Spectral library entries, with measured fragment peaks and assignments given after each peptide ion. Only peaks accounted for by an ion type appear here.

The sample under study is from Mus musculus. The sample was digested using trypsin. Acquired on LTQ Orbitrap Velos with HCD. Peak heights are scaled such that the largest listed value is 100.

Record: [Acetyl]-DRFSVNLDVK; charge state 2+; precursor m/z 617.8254
86.097 → 50 (imm L/I)
87.056 → 8 (imm N)
112.087 → 4 (imm R-NH3)
120.081 → 38 (imm F)
129.102 → 77 (y1-H2O)
130.086 → 62 (y1-NH3)
147.113 → 100 (y1)
187.107 → 9 (internal-SV)
207.112 → 4 (internal-FS-CO)
214.118 → 4 (internal-VN)
235.109 → 4 (internal-FS)
246.181 → 80 (y2)
297.117 → 9 (b2-NH3)
301.152 → 4 (internal-SVN)
314.145 → 8 (b2)
315.158 → 4 (b5-H2O^2)
343.160 → 7 (internal-NLD)
344.177 → 3 (y3-NH3)
361.208 → 9 (y3)
381.181 → 4 (b6^2)
442.229 → 3 (internal-VNLD)
444.193 → 5 (b3-NH3)
461.213 → 4 (b3)
530.238 → 5 (b4-H2O)
539.313 → 5 (y9^2)
548.246 → 13 (b4)
609.312 → 3 (prec-NH3^2)
647.316 → 19 (b5)
761.359 → 38 (b6)
774.426 → 4 (y7)
846.446 → 12 (a7)
874.437 → 7 (b7)
971.448 → 5 (b8-H2O)
989.469 → 76 (b8)
Certainty: high

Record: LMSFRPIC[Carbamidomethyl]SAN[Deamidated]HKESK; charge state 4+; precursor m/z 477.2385
133.043 → 29 (imm C(cam))
147.113 → 27 (y1)
216.135 → 16 (y2-H2O)
217.137 → 100 (a2)
234.144 → 51 (y2)
245.132 → 12 (b2)
305.670 → 14 (y5-H2O^2)
314.673 → 31 (y5^2)
345.176 → 38 (y3-H2O)
363.183 → 47 (y3)
372.182 → 7 (y6^2)
377.194 → 18 (internal-HKE-H2O)
391.209 → 54 (internal-SFR)
395.202 → 18 (internal-HKE)
473.272 → 18 (y4-H2O)
482.238 → 9 (internal-HKES)
488.264 → 10 (internal-SFRP)
491.281 → 43 (y4)
510.231 → 13 (internal-N[Deamidated]HKE)
522.249 → 11 (internal-MSFR)
610.331 → 10 (y5-H2O)
628.341 → 48 (y5)
704.385 → 12 (a6)
705.833 → 11 (y12-NH3^2)
725.358 → 10 (y6-H2O)
732.382 → 8 (b6)
743.369 → 25 (y6)
763.372 → 8 (b13-H2O^2)
814.401 → 9 (y7)
831.403 → 11 (y14^2)
901.433 → 8 (y8)
1044.435 → 6 (y9-NH3)
Certainty: very high